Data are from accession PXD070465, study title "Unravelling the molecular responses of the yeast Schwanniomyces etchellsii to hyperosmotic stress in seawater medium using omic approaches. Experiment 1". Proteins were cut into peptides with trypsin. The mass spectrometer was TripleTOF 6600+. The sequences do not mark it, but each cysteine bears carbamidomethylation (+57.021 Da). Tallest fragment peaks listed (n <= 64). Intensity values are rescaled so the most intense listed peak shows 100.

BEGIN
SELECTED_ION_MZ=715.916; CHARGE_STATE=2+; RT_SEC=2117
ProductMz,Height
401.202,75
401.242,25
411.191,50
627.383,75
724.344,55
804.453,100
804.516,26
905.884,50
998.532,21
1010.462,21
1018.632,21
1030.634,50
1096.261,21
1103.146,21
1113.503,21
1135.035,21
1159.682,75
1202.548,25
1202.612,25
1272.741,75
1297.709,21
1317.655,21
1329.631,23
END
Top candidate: SALELLTNSILTR (0.90)
Calculated monoisotopic mass: 1429.8140 Da
Matched intensity: 49%
Bond coverage: 4 of 12
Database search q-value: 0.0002
Measured neutral mass: 1429.817 Da
Residues the ladder does not order: S1-A2, T7-R13
Peak assignments: y7 = 804.453 | b4 = 401.202 | b6 = 627.383 | y10 = 1159.682 | y11 = 1272.741 | y9 = 1030.634